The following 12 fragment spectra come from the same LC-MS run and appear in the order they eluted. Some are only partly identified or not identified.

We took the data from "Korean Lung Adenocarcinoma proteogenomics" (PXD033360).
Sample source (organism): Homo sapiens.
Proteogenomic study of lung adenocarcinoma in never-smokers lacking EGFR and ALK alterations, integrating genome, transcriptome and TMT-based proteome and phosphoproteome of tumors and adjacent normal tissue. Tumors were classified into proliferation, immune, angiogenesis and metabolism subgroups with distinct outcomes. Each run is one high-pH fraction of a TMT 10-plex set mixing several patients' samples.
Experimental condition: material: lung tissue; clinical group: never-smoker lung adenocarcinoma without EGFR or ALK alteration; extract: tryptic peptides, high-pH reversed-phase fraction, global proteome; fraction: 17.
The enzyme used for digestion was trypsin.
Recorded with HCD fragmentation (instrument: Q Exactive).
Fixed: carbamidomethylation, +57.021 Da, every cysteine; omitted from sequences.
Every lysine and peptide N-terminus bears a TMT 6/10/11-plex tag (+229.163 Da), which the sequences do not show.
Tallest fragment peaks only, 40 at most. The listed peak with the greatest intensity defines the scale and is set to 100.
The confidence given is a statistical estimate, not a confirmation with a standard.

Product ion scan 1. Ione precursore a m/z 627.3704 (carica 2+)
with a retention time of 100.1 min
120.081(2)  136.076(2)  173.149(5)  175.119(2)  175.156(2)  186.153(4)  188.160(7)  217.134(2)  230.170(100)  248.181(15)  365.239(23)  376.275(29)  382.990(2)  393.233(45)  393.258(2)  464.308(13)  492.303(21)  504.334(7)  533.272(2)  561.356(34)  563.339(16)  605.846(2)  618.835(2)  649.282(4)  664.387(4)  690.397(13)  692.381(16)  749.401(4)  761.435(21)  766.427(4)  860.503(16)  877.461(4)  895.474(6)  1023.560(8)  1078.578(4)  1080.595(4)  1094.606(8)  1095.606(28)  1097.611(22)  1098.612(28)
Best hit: YVAEGQK via the M+1 peak - 99%
Peak labels:
| m/z | ion |
|---|---|
| 376.28 | y1 |
| 504.33 | y2 |
| 561.36 | y3 |
| 690.40 | y4 |
| 761.44 | y5 |
| 860.50 | y6 |
| 393.23 | b1 |
| 492.30 | b2 |
| 563.34 | b3 |
| 692.38 | b4 |
| 749.40 | b5 |
| 877.46 | b6 |
| 365.24 | a1 |
| 464.31 | a2 |
| 664.39 | a4 |
| 136.08 | imm Y |
| 230.17 | cleaved tag |

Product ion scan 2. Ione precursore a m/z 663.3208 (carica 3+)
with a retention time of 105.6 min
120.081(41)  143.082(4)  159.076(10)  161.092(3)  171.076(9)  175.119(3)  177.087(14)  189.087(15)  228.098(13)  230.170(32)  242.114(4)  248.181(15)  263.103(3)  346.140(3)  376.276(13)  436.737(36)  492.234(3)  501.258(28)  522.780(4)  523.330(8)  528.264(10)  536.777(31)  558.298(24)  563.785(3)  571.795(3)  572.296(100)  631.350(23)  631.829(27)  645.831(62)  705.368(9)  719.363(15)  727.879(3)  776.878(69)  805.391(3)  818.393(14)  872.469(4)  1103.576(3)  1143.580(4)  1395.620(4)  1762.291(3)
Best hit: HRHPDEAAFFDTASTG - 99%
Peak labels:
| m/z | ion |
|---|---|
| 177.09 | y2 |
| 523.33 | b2 |
| 872.47 | b5 |
| 436.74 | b5 2+ |
| 501.26 | b6 2+ |
| 536.78 | b7 2+ |
| 1143.58 | b8 |
| 572.30 | b8 2+ |
| 645.83 | b9 2+ |
| 719.36 | b10 2+ |
| 776.88 | b11 2+ |
| 159.08 | y2-H2O |
| 528.26 | b7-NH3 2+ |
| 563.79 | b8-NH3 2+ |
| 818.39 | b12-H2O 2+ |
| 143.08 | internal-AA |
| 161.09 | internal-ST-CO |
| 171.08 | internal-ST-H2O |
| 189.09 | internal-ST |
| 263.10 | internal-FD |
| 120.08 | imm F |
| 230.17 | cleaved tag |

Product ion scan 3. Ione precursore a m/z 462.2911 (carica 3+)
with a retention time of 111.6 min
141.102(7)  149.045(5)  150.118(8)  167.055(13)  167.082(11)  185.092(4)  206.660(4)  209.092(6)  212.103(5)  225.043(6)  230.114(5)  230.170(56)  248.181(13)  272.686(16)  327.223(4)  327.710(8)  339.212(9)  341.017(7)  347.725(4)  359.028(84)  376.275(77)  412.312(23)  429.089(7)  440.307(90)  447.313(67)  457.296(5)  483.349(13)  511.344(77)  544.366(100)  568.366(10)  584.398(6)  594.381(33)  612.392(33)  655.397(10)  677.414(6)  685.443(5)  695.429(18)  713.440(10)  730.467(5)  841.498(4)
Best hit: PLATTQPAK - 99%
Peak labels:
| m/z | ion |
|---|---|
| 376.28 | y1 |
| 447.31 | y2 |
| 544.37 | y3 |
| 272.69 | y3 2+ |
| 327.22 | b1 |
| 440.31 | b2 |
| 511.34 | b3 |
| 612.39 | b4 |
| 713.44 | b5 |
| 841.50 | b6 |
| 655.40 | y4-NH3 |
| 594.38 | b4-H2O |
| 695.43 | b5-H2O |
| 412.31 | a2 |
| 483.35 | a3 |
| 584.40 | a4 |
| 685.44 | a5 |
| 212.10 | internal-TQ-H2O |
| 230.11 | internal-TQ |
| 230.17 | cleaved tag |

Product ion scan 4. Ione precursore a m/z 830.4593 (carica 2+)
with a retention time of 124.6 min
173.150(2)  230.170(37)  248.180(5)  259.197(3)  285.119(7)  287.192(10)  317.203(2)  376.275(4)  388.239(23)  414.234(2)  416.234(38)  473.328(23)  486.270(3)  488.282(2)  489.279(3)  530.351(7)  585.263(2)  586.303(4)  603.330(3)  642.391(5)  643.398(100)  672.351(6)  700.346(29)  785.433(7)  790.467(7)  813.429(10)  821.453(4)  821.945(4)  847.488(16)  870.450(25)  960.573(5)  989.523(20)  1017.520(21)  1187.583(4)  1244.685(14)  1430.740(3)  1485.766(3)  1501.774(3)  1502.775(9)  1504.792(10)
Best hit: GEP[+15.9949]GNIGFP[+15.9949]GPK - 75%
Peak labels:
| m/z | ion |
|---|---|
| 376.28 | y1 |
| 473.33 | y2 |
| 530.35 | y3 |
| 643.40 | y4 |
| 790.47 | y5 |
| 847.49 | y6 |
| 960.57 | y7 |
| 1244.69 | y10 |
| 287.19 | b1 |
| 416.23 | b2 |
| 586.30 | b4 |
| 700.35 | b5 |
| 813.43 | b6 |
| 870.45 | b7 |
| 1017.52 | b8 |
| 1187.58 | b10 |
| 259.20 | a1 |
| 388.24 | a2 |
| 672.35 | a5 |
| 785.43 | a6 |
| 989.52 | a8 |
| 821.45 | prec-H2O 2+ |
| 821.95 | prec-NH3 2+ |
| 285.12 | internal-P[+15.9949]GN |
| 230.17 | cleaved tag |

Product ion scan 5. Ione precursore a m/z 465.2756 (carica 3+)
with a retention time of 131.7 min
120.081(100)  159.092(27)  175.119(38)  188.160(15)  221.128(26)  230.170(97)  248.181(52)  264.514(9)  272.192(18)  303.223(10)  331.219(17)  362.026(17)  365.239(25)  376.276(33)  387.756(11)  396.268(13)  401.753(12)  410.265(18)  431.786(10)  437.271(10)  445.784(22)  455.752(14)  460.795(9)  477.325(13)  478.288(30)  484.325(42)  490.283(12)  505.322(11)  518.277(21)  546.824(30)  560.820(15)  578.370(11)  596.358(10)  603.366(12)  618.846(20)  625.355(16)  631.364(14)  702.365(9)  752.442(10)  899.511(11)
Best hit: TFFERPLVR - 99%
Peak labels:
| m/z | ion |
|---|---|
| 175.12 | y1 |
| 484.33 | y4 |
| 331.22 | b1 |
| 478.29 | b2 |
| 625.36 | b3 |
| 455.75 | b5 2+ |
| 560.82 | b7 2+ |
| 752.44 | y6-NH3 |
| 899.51 | y7-NH3 |
| 303.22 | a1 |
| 120.08 | imm F |
| 230.17 | cleaved tag |

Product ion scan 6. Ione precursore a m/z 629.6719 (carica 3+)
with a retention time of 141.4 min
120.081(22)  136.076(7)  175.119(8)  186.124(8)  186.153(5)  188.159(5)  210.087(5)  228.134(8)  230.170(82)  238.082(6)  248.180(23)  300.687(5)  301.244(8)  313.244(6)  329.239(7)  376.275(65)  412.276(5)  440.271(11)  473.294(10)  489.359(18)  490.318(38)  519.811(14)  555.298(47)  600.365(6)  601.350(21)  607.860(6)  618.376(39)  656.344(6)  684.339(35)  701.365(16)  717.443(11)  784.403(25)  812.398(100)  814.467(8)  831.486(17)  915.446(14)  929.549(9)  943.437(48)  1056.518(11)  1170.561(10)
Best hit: E[-18.0106]VDEQMLNVQNK - 75%; or EVD[-18.0106]EQMLNVQNK - 10%
Same sequence; the site is what is uncertain.
Peak labels, assuming the first:
| m/z | ion |
|---|---|
| 376.28 | y1 |
| 490.32 | y2 |
| 618.38 | y3 |
| 717.44 | y4 |
| 831.49 | y5 |
| 440.27 | b2 |
| 555.30 | b3 |
| 684.34 | b4 |
| 812.40 | b5 |
| 943.44 | b6 |
| 1056.52 | b7 |
| 1170.56 | b8 |
| 473.29 | y2-NH3 |
| 600.37 | y3-H2O |
| 601.35 | y3-NH3 |
| 814.47 | y5-NH3 |
| 412.28 | a2 |
| 656.34 | a4 |
| 784.40 | a5 |
| 915.45 | a6 |
| 228.13 | internal-LN |
| 230.17 | cleaved tag |

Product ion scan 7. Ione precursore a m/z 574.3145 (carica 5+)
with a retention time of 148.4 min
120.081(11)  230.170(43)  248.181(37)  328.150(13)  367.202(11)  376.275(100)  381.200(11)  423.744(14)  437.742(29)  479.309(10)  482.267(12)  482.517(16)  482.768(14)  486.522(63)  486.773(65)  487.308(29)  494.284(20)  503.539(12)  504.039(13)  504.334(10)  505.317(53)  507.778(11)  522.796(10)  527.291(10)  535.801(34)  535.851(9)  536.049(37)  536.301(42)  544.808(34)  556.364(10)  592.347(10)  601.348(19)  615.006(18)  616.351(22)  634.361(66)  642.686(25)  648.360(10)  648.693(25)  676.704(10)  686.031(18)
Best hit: RCNTLITLIERENM[+15.9949]ELEEK via the M+2 peak - 90%
Peak labels:
| m/z | ion |
|---|---|
| 376.28 | y1 |
| 505.32 | y2 |
| 634.36 | y3 |
| 381.20 | b4 2+ |
| 437.74 | b5 2+ |
| 494.28 | b6 2+ |
| 544.81 | b7 2+ |
| 601.35 | b8 2+ |
| 615.01 | b13 3+ |
| 487.31 | y2-H2O |
| 616.35 | y3-H2O |
| 535.80 | b7-H2O 2+ |
| 592.35 | b8-H2O 2+ |
| 230.17 | cleaved tag |
| 536.30 | b7-H2O 2+ M+1 |

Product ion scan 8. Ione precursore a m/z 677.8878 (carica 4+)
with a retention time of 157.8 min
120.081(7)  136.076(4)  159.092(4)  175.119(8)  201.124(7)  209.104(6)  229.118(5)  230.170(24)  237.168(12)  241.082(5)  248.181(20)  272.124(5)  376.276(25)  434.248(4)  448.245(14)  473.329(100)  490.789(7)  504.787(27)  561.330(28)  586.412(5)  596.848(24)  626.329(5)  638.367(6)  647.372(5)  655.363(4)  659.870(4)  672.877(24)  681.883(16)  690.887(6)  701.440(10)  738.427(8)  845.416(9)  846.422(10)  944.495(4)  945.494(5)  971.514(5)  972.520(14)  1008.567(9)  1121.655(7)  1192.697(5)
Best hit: AHETNLLIATSIVEEGVDIPK via the M+1 peak - 99%
Peak labels:
| m/z | ion |
|---|---|
| 376.28 | y1 |
| 473.33 | y2 |
| 237.17 | y2 2+ |
| 586.41 | y3 |
| 701.44 | y4 |
| 448.25 | b6 2+ |
| 1008.57 | b7 |
| 504.79 | b7 2+ |
| 1121.66 | b8 |
| 561.33 | b8 2+ |
| 1192.70 | b9 |
| 596.85 | b9 2+ |
| 647.37 | b10 2+ |
| 690.89 | b11 2+ |
| 638.37 | b10-H2O 2+ |
| 681.88 | b11-H2O 2+ |
| 738.43 | b12-H2O 2+ |
| 201.12 | internal-SI |
| 229.12 | internal-VE |
| 272.12 | internal-GVD |
| 230.17 | cleaved tag |

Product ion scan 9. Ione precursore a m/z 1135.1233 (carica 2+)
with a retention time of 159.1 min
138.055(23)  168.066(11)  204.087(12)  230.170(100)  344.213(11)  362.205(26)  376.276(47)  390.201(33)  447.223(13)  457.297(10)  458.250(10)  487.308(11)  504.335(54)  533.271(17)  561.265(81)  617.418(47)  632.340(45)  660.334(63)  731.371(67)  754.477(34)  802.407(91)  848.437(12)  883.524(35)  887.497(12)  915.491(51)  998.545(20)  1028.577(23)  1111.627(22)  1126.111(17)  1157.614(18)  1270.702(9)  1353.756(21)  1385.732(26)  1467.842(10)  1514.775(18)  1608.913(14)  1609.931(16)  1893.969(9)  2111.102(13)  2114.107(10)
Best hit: CGNVAAILELDEHLQK via the M+1 peak - 99%
Peak labels:
| m/z | ion |
|---|---|
| 376.28 | y1 |
| 504.34 | y2 |
| 617.42 | y3 |
| 754.48 | y4 |
| 883.52 | y5 |
| 998.55 | y6 |
| 1111.63 | y7 |
| 1353.76 | y9 |
| 1608.91 | y12 |
| 390.20 | b1 |
| 447.22 | b2 |
| 561.27 | b3 |
| 660.33 | b4 |
| 731.37 | b5 |
| 802.41 | b6 |
| 915.49 | b7 |
| 1028.58 | b8 |
| 1157.61 | b9 |
| 1270.70 | b10 |
| 1385.73 | b11 |
| 1514.78 | b12 |
| 487.31 | y2-NH3 |
| 362.21 | a1 |
| 533.27 | a3 |
| 632.34 | a4 |
| 887.50 | a7 |
| 1126.11 | prec-NH3 2+ |
| 230.17 | cleaved tag |

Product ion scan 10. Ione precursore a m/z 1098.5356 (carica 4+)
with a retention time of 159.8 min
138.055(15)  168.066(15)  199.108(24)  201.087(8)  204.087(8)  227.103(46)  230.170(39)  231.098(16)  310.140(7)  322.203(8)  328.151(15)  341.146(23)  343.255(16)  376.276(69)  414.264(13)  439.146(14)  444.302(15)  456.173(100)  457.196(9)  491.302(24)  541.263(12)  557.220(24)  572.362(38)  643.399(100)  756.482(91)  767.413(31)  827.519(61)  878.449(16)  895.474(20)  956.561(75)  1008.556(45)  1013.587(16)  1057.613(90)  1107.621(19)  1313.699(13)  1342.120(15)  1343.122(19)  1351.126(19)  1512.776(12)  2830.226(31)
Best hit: LTQAIAETPENDIPETEVEDDEGWM[+15.9949]SHVLQFEDK via the M+1 peak - 70%; or LTQAIAETPENDIP[+15.9949]ETEVEDDEGWMSHVLQFEDK via the M+1 peak - 15%
Same sequence; the site is what is uncertain.
Peak labels, assuming the first:
| m/z | ion |
|---|---|
| 376.28 | y1 |
| 491.30 | y2 |
| 767.41 | y4 |
| 895.47 | y5 |
| 1008.56 | y6 |
| 1107.62 | y7 |
| 343.26 | b1 |
| 444.30 | b2 |
| 572.36 | b3 |
| 643.40 | b4 |
| 756.48 | b5 |
| 827.52 | b6 |
| 956.56 | b7 |
| 1057.61 | b8 |
| 1512.78 | b12 |
| 878.45 | y5-NH3 |
| 1313.70 | y9-H2O |
| 199.11 | internal-TP |
| 201.09 | internal-AE |
| 227.10 | internal-PE |
| 231.10 | internal-ET |
| 310.14 | internal-ETP-H2O |
| 328.15 | internal-ETP |
| 341.15 | internal-PEN |
| 456.17 | internal-PEND |
| 457.20 | internal-ETPE |
| 230.17 | cleaved tag |

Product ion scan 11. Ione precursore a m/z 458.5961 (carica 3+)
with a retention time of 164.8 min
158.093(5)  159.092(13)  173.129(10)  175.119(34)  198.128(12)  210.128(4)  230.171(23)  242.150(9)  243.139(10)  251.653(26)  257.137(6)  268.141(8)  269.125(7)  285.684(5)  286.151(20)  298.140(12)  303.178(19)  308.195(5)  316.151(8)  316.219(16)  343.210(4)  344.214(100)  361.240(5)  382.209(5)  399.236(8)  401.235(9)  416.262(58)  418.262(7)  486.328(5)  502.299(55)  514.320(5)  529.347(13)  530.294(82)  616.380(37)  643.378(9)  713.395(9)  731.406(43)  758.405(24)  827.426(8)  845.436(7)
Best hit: NWIDSIIQR - 99%
Peak labels:
| m/z | ion |
|---|---|
| 175.12 | y1 |
| 303.18 | y2 |
| 416.26 | y3 |
| 529.35 | y4 |
| 616.38 | y5 |
| 731.41 | y6 |
| 344.21 | b1 |
| 530.29 | b2 |
| 643.38 | b3 |
| 758.41 | b4 |
| 845.44 | b5 |
| 158.09 | y1-NH3 |
| 286.15 | y2-NH3 |
| 399.24 | y3-NH3 |
| 713.40 | y6-H2O |
| 827.43 | b5-H2O |
| 316.22 | a1 |
| 502.30 | a2 |
| 242.15 | internal-IQ |
| 298.14 | internal-IDS-H2O |
| 316.15 | internal-IDS |
| 159.09 | imm W |
| 230.17 | cleaved tag |

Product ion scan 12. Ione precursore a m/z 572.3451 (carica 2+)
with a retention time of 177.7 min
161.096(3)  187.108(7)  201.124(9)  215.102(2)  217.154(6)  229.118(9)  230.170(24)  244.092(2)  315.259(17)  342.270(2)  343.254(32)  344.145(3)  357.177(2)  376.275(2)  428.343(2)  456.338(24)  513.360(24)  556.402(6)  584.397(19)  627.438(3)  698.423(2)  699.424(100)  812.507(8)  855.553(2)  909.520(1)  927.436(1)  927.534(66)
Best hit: ILGADLDVV - 99%
Peak labels:
| m/z | ion |
|---|---|
| 217.15 | y2 |
| 343.25 | b1 |
| 456.34 | b2 |
| 513.36 | b3 |
| 584.40 | b4 |
| 699.42 | b5 |
| 812.51 | b6 |
| 927.53 | b7 |
| 909.52 | b7-H2O |
| 315.26 | a1 |
| 428.34 | a2 |
| 556.40 | a4 |
| 187.11 | internal-DV-CO |
| 201.12 | internal-DL-CO |
| 215.10 | internal-DV |
| 229.12 | internal-DL |
| 244.09 | internal-GAD |
| 344.15 | internal-DLD |
| 357.18 | internal-LGAD |
| 230.17 | cleaved tag |